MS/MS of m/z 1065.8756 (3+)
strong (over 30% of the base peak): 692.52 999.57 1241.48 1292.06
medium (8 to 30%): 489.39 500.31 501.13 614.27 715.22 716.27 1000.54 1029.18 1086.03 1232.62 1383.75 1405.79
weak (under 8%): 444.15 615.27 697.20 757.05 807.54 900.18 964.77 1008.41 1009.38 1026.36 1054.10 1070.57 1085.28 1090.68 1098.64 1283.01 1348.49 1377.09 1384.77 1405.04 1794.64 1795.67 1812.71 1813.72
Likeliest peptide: (ac)-SEQGGLTPTILEEGQTEPESAPENGILK(tmt) - 99%
Mods: acetylation on the N-terminus and a TMT 6/10/11-plex tag on K28
Formula: C134[13C]4H224N33[15N]O52
Error: +0.5 ppm
Protein: cAMP-regulated phosphoprotein 21 (Arpp21, Q9DCB4)
Position in protein: 2-29
Protein's organism: Mus musculus
Observed mass: 3194.605 Da
Residues whose order the peaks leave open: S1-G4, P8-I10, G14-Q15, P18-S20, P22-I26, L27-K28
Matched peaks: {"444.15": "b4", "489.39": "y2", "500.31": "y7(2+)", "501.13": "b5", "614.27": "b6", "615.27": "b6 13C", "692.52": "y11(2+)", "697.20": "b7-18", "715.22": "b7", "716.27": "b7 13C", "757.05": "y12(2+)", "807.54": "y13(2+)", "900.18": "y15(2+)", "964.77": "y16(2+)", "999.57": "y7", "1000.54": "y7 13C", "1008.41": "b10-18", "1026.36": "b10", "1029.18": "y17(2+)", "1070.57": "y8", "1086.03": "y18(2+)", "1232.62": "y21-17(2+) or y21-18(2+)", "1241.48": "y21(2+)", "1292.06": "y22(2+)", "1348.49": "y23(2+)", "1383.75": "y11", "1384.77": "y11 13C", "1812.71": "b17", "1813.72": "b17 13C"}

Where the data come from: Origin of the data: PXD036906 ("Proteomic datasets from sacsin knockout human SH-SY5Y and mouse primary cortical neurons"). The sample analysed here came from Mus musculus. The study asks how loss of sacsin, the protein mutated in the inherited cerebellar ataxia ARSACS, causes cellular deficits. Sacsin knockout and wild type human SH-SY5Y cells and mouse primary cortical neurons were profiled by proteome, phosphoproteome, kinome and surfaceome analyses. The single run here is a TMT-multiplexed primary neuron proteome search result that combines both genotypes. Proteins were subjected to digestion with trypsin. The fragments were produced by CID. The fragment scans are low resolution (about ±0.5 m/z).